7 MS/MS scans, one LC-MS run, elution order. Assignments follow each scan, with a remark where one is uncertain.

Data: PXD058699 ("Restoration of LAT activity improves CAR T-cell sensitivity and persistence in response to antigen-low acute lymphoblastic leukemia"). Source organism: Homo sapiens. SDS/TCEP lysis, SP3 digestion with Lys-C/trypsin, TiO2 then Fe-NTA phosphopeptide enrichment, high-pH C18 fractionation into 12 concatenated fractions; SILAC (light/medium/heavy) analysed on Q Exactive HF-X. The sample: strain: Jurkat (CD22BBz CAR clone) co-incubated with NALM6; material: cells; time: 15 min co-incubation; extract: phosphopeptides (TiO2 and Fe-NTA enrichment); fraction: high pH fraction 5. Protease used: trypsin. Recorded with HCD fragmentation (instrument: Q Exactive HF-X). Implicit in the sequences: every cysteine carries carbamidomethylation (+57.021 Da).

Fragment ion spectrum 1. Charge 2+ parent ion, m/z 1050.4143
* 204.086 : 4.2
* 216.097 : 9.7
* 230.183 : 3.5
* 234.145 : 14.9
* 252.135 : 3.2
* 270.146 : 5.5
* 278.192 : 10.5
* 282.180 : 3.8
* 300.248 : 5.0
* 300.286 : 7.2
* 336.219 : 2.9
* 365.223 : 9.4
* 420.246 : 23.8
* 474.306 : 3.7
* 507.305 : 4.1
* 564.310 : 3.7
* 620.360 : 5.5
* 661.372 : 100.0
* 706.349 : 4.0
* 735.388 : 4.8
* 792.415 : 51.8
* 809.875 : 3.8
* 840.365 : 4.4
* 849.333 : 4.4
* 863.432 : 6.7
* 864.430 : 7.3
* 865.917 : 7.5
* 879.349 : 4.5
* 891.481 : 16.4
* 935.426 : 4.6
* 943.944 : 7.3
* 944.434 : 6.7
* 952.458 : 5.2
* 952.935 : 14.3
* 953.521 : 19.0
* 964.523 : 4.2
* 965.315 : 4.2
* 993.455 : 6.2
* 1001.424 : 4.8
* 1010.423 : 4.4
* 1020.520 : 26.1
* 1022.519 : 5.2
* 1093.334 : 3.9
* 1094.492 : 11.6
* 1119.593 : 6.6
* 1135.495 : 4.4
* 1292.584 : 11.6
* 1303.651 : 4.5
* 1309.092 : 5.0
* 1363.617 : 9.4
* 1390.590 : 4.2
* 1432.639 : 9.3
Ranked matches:
1. NTSS[Phospho]DNS[Phospho]DVEVMPAQSPR[Label:13C(6)], toss-up
2. NTS[Phospho]SDNS[Phospho]DVEVMPAQSPR[Label:13C(6)], toss-up
Species: Homo sapiens
Ions assigned (best match): b2 (216.097), y2 (278.192), y3 (365.223), y6 (661.372), y7 (792.415), y8 (891.481), prec-H3PO4²⁺ (1001.424), y9 (1020.520), y10 (1119.593), y12-H3PO4 (1303.651)

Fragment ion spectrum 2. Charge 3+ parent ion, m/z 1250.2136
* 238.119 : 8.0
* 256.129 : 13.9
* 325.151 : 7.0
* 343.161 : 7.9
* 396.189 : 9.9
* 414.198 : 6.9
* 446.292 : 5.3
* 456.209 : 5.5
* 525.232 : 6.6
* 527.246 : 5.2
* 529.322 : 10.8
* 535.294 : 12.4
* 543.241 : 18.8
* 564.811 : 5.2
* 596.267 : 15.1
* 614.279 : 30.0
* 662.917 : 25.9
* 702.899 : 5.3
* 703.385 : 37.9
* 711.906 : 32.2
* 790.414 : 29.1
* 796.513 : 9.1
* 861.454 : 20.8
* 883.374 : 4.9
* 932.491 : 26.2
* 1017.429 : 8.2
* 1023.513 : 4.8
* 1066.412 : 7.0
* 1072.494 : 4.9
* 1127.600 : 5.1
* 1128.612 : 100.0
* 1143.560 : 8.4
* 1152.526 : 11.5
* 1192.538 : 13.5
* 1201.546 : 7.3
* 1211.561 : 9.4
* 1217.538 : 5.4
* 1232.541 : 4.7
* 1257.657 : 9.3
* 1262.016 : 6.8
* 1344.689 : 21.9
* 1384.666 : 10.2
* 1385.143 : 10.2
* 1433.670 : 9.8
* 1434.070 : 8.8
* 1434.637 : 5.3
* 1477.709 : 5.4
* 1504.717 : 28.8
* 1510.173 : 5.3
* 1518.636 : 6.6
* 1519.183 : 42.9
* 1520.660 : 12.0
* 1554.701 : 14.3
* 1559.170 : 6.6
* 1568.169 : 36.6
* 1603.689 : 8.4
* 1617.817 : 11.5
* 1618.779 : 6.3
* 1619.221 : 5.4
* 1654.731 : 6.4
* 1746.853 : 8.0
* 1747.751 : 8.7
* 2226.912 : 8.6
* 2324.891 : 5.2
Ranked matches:
1. SPASAEAPGDS[Phospho]GER[Label:13C(6)]SEGEAMEICSEPVAASPAPAGER[Label:13C(6)], toss-up
2. SPASAEAPGDSGER[Label:13C(6)]S[Phospho]EGEAMEICSEPVAASPAPAGER[Label:13C(6)], toss-up
Species: Homo sapiens
Ions assigned (best match): b3-H2O (238.119), b3 (256.129), b4-H2O (325.151), b4 (343.161), b5-H2O (396.189), b5 (414.198), int PASAE (456.209), b6-H2O (525.232), int PASAEA (527.246), y5 (535.294), b6 (543.241), y12²⁺ (564.811), b7-H2O (596.267), b7 (614.279), y7 (703.385), y8 (790.414), y9 (861.454), b10 (883.374), y10 (932.491), b21-H3PO4²⁺ (1017.429), b21²⁺ (1066.412), y12 (1128.612), prec-H3PO4³⁺ (1217.538), y13 (1257.657), b25-H3PO4²⁺ (1262.016), y14 (1344.689), y15 (1504.717), y30-H3PO4²⁺ (1519.183), y31-H3PO4²⁺ (1554.701), y30-H2O²⁺ (1559.170), y30²⁺ (1568.169), y31²⁺ (1603.689), y16 (1617.817), y32-H3PO4²⁺ (1619.221), y33-H3PO4²⁺ (1654.731), y17 (1746.853), b22-H2O (2226.912)

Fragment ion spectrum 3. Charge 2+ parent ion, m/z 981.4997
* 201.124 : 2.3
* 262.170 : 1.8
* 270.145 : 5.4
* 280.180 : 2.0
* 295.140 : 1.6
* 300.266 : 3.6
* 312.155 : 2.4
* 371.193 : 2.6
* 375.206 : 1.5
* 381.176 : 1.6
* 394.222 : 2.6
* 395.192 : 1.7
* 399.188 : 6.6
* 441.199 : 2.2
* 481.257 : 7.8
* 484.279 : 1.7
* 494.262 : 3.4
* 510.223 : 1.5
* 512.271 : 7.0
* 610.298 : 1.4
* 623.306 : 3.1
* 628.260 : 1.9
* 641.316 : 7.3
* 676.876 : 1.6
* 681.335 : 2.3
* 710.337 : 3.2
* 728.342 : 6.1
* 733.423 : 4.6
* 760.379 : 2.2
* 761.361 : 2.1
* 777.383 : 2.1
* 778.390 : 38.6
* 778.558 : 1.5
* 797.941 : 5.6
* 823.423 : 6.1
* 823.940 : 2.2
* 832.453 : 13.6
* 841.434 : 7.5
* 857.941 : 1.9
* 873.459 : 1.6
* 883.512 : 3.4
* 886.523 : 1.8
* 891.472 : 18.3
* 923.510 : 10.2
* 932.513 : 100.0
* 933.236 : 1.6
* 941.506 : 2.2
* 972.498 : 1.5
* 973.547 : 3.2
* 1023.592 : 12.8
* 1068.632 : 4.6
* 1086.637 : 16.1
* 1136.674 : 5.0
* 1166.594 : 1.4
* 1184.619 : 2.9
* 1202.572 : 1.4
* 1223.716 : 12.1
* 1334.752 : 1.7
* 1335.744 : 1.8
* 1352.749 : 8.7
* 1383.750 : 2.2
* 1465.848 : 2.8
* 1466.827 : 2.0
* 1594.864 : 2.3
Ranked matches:
1. SLS[Phospho]ELESLK[Label:2H(4)]LPAESNEK[Label:2H(4)], near certain
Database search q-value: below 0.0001; Species: Homo sapiens; Order taken from the database: S1-L2, E16-K17
Ions assigned: b2 (201.124), y2-H2O (262.170), b3-H3PO4 (270.145), y2 (280.180), y3 (394.222), b4-H3PO4 (399.188), y4 (481.257), b5-H3PO4 (512.271), y5 (610.298), int PAESNE (628.260), b6-H3PO4 (641.316), y12²⁺ (676.876), y6 (681.335), b7-H3PO4 (728.342), y13²⁺ (733.423), y7-H2O (760.379), y7-NH3 (761.361), y7 (778.390), y14²⁺ (797.941), y15-H3PO4²⁺ (832.453), b8-H3PO4 (841.434), y8-H2O (873.459), y8 (891.472), prec-H3PO4²⁺ (932.513), prec-H2O²⁺ (972.498), b9-H3PO4 (973.547), y9 (1023.592), b10-H3PO4 (1086.637), y10 (1136.674), b10-H2O (1166.594), b10 (1184.619), y11 (1223.716), y12-H2O (1334.752), y12 (1352.749), b13-H3PO4 (1383.750), y13 (1465.848), y14 (1594.864)

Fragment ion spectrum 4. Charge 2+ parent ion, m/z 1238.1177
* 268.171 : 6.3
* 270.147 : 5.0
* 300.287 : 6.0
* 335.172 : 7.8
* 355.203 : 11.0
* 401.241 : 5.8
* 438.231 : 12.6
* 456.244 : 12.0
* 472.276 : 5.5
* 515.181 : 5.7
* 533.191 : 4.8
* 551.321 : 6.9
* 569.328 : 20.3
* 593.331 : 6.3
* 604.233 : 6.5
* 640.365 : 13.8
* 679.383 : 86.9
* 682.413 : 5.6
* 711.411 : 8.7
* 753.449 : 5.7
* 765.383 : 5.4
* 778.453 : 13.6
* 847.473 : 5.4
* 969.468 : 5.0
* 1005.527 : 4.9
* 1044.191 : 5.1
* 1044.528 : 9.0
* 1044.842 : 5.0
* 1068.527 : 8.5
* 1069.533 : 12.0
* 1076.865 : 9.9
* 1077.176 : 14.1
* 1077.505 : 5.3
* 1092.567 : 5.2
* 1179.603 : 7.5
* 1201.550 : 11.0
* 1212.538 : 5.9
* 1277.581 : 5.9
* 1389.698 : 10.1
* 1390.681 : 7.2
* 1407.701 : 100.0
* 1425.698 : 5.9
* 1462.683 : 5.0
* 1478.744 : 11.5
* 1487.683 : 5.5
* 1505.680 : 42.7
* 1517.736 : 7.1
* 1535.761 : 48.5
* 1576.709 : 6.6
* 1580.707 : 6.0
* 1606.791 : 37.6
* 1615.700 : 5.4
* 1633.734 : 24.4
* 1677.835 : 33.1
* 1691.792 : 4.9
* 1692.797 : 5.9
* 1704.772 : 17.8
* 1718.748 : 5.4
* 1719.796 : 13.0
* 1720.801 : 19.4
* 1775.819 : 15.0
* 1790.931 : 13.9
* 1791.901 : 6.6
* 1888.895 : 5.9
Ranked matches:
1. LSVSSLLAAGAPMSSSAS[Phospho]VPNLSSR[Label:13C(6)], very likely
2. LSVSSLLAAGAPMSSS[Phospho]ASVPNLSSR[Label:13C(6)], long shot
Species: Homo sapiens; Order taken from the database: L1-L6, P12-M13, S14-S18, P20-L22, S24-R25
Ions assigned (best match): y2 (268.171), y3 (355.203), int SSLL (401.241), b5-H2O (456.244), b6-H2O (569.328), y6 (679.383), b7-H2O (682.413), b8-H2O (753.449), y7 (778.453), y8-H3PO4 (847.473), y11-H3PO4 (1092.567), y12-H3PO4 (1179.603), y12 (1277.581), y14-H3PO4 (1407.701), y15-H3PO4 (1478.744), y14 (1505.680), y16-H3PO4 (1535.761), y15 (1576.709), y17-H3PO4 (1606.791), y16 (1633.734), y18-H3PO4 (1677.835), y17 (1704.772), y18 (1775.819), y19-H3PO4 (1790.931), y19 (1888.895)

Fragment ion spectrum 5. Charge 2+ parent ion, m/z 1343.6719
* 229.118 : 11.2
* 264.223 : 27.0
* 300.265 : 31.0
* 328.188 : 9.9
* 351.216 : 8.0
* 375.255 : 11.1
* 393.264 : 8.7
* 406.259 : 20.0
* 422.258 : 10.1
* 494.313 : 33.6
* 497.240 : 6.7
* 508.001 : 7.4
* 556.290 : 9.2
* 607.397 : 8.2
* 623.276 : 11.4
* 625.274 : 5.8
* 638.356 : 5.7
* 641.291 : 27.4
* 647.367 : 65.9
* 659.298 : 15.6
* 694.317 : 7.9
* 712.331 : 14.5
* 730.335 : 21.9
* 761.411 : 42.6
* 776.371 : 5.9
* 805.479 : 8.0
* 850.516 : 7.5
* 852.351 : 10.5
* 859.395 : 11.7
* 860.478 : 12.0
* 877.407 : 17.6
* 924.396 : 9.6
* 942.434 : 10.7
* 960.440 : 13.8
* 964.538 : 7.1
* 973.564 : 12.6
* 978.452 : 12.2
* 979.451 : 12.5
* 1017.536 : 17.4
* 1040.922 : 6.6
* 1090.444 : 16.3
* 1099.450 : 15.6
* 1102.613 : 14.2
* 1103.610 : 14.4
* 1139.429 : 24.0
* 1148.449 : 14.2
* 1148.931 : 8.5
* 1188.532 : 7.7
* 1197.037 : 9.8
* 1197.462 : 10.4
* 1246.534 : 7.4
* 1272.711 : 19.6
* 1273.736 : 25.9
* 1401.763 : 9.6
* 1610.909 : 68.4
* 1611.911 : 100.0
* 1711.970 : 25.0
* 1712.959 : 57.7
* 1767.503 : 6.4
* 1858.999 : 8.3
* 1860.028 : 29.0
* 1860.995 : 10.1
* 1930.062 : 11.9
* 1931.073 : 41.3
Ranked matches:
1. S[Phospho]SGTASSVAFTPLQGLEIVNPQAAEK[Label:2H(4)], likely
Ions assigned: y3 (351.216), y4 (422.258), int PQAAE (497.240), int PLQGLE (638.356), y6 (647.367), b8-H3PO4 (659.298), b9-H3PO4 (730.335), y7 (761.411), y8 (860.478), b10-H3PO4 (877.407), y9 (973.564), b11-H3PO4 (978.452), b11-H3PO4 isotope (979.451), y10 (1102.613), y10 isotope (1103.610), y12 (1272.711), y15 (1610.909), y15 isotope (1611.911), y16 (1711.970), y18 (1930.062)

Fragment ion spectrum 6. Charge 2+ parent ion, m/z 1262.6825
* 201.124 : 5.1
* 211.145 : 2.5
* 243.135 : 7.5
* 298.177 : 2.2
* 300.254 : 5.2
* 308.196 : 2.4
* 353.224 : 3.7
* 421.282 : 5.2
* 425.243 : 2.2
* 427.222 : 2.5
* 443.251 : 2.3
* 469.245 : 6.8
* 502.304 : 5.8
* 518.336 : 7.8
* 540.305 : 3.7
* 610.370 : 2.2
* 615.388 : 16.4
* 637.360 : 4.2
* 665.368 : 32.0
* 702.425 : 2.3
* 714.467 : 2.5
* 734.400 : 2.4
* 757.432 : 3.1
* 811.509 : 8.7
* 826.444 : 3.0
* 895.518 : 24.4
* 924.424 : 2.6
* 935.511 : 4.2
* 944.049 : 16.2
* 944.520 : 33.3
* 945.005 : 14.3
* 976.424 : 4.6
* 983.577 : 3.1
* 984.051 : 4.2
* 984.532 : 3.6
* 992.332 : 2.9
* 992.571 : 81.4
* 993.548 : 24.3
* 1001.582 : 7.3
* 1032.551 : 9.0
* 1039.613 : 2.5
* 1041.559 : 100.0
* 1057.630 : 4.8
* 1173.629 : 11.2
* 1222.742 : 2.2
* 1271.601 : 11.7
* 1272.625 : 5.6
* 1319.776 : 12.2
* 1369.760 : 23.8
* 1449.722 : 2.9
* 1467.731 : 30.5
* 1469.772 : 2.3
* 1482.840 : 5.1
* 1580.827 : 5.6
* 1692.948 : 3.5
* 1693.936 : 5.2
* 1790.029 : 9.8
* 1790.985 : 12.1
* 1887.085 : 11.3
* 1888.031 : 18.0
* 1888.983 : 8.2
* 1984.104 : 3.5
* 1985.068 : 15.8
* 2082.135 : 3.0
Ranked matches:
1. LELSPPPPLLPVPVVSGS[Phospho]PVGSSGR[Label:13C(6)], likely
2. LELSPPPPLLPVPVVS[Phospho]GSPVGSSGR[Label:13C(6)], long shot
Species: Homo sapiens
Ions assigned (best match): int LS (201.124), int PL (211.145), b2 (243.135), int LSP (298.177), int PPL (308.196), int PPLL (421.282), b4-H2O (425.243), int ELSP (427.222), b4 (443.251), y5 (469.245), int PPPPL (502.304), int PPPLL (518.336), b5 (540.305), int PPPPLL (615.388), b6 (637.360), y7 (665.368), b7 (734.400), y19-H3PO4²⁺ (895.518), y19-H2O²⁺ (935.511), y20-H3PO4²⁺ (944.049), y19²⁺ (944.520), y10 (976.424), y20-NH3²⁺ (984.532), y21-H3PO4²⁺ (992.571), y21-H2O²⁺ (1032.551), b10-H2O (1039.613), y21²⁺ (1041.559), b10 (1057.630), y13-H3PO4 (1173.629), y13 (1271.601), y15-H3PO4 (1369.760), y15-H2O (1449.722), y15 (1467.731), y16-H3PO4 (1482.840), y16 (1580.827), y18-H3PO4 (1692.948), y19-H3PO4 (1790.029), y18 (1790.985), y20-H3PO4 (1887.085), y19 (1888.031), y21-H3PO4 (1984.104), y20 (1985.068), y21 (2082.135)

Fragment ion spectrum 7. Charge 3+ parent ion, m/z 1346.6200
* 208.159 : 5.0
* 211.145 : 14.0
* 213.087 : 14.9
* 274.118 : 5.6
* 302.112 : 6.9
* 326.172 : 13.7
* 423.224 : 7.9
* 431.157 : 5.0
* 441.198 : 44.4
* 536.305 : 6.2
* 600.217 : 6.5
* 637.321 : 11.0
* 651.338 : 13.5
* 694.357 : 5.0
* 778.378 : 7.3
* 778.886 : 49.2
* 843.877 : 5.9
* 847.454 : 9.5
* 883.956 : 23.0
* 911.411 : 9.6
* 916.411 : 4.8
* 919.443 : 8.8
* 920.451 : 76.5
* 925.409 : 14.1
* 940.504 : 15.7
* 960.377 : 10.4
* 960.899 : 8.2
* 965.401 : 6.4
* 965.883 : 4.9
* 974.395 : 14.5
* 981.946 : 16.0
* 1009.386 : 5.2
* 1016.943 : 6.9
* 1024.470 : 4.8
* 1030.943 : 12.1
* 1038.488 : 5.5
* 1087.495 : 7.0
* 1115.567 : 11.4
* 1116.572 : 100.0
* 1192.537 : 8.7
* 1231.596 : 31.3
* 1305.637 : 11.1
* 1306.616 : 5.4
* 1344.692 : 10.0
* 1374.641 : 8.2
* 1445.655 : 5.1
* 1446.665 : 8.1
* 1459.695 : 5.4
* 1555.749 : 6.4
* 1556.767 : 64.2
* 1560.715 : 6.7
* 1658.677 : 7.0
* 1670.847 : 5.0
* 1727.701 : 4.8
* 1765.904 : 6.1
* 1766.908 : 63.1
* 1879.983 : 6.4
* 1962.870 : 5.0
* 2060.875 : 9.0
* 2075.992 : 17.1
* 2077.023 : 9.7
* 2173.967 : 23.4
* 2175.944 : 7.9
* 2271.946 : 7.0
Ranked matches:
1. DWEGGLDEQR[Label:13C(6)]LS[Phospho]ADS[Phospho]GYIIPLPDIDPVPEEEDLGK[Label:2H(4)], likely
2. DWEGGLDEQR[Label:13C(6)]LS[Phospho]ADSGY[Phospho]IIPLPDIDPVPEEEDLGK[Label:2H(4)], long shot
Species: Homo sapiens
Ions assigned (best match): y2 (208.159), int IP (211.145), int PD (213.087), a2 (274.118), b2 (302.112), int LPD (326.172), int PLPD (423.224), b3 (431.157), int PDID (441.198), int PLPDI (536.305), int PEEED (600.217), int PDIDPV (637.321), int PLPDID (651.338), y6 (694.357), y14²⁺ (778.886), y16²⁺ (883.956), y8 (920.451), y17²⁺ (940.504), b17-H3PO4²⁺ (974.395), b18-H3PO4²⁺ (1030.943), b19-H3PO4²⁺ (1087.495), y10 (1116.572), b10 (1192.537), y11 (1231.596), b11 (1305.637), y12 (1344.692), b12-H3PO4 (1374.641), b13-H3PO4 (1445.655), b13-H3PO4 isotope (1446.665), y13 (1459.695), y14 (1556.767), b14-H3PO4 (1560.715), b14 (1658.677), b15-H3PO4 (1727.701), y16 (1766.908), y17 (1879.983), b18-H3PO4 (2060.875), b19-H3PO4 (2173.967), b19 (2271.946)